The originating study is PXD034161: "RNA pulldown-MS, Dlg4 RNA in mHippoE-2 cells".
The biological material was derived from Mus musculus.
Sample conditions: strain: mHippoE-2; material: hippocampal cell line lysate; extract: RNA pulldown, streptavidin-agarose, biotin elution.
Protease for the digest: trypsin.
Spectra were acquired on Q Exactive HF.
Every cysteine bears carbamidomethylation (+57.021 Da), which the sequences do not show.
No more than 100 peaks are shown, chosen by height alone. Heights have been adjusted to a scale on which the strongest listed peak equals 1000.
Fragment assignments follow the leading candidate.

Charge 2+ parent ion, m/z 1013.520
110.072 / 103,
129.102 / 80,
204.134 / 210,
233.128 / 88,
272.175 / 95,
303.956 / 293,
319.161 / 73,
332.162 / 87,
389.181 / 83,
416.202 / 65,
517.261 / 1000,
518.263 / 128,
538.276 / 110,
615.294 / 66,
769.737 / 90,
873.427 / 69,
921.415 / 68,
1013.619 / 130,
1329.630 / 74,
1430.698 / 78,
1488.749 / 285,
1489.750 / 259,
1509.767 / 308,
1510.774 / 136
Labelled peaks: y2 +GK 204.134, y3 +D 319.161, y5 +PT 517.261, y14 1488.749, b4 538.276, b13 1509.767, y1-18 129.102, a2 272.175, Imm-H 110.072, y5 13C 518.263, y14 13C 1489.750, b13 13C 1510.774
Putative peptide: WITHPLFSEELGVPTDGK, probability 60%
Measured neutral mass: 2025.025 Da